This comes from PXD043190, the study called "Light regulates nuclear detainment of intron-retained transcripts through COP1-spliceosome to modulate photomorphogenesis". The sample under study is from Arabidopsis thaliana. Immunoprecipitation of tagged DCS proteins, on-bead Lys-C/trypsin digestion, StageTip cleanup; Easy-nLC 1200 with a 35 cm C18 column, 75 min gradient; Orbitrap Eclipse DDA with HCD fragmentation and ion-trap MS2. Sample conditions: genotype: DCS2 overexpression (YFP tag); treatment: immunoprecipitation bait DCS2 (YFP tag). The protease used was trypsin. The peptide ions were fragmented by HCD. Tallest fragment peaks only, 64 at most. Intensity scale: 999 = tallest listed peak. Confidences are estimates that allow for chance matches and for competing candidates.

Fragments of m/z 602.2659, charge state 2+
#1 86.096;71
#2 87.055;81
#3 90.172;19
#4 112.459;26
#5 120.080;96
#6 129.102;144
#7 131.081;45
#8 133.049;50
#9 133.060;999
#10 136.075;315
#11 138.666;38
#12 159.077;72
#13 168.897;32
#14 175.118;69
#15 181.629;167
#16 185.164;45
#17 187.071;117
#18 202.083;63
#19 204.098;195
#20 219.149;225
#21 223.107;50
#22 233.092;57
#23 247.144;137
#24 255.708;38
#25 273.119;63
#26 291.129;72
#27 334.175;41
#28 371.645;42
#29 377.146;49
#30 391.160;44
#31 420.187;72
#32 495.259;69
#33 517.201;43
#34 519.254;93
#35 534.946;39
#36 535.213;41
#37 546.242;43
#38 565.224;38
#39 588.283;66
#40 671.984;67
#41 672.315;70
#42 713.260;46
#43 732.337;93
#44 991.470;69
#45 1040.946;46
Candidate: VFSNASGSYSAN (secure)
Mods: none; Molecular formula: C51H74N14O20; Theoretical neutral mass: 1202.5204 Da; Precursor error: -2.6 ppm; Intensity explained: 62%; Backbone bonds with an ion: 6 of 11; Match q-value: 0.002; Cleavage: one end was not made by the enzyme; Stretches of unproven order: V1-F2, N4-A5, S6-Y9
Marked peaks: {"y1+": 133.060, "y2+": 204.098, "y3+": 291.129, "b2+": 247.144, "b3+": 334.175, "b5+": 519.254, "y2-NH3+": 187.071, "y3-H2O+": 273.119, "a2+": 219.149, "AS-CO internal": 131.081, "AS internal": 159.077, "SN internal": 202.083, "FSNA internal": 420.187, "Imm-N": 87.055, "Imm-F": 120.080, "Imm-Y": 136.075}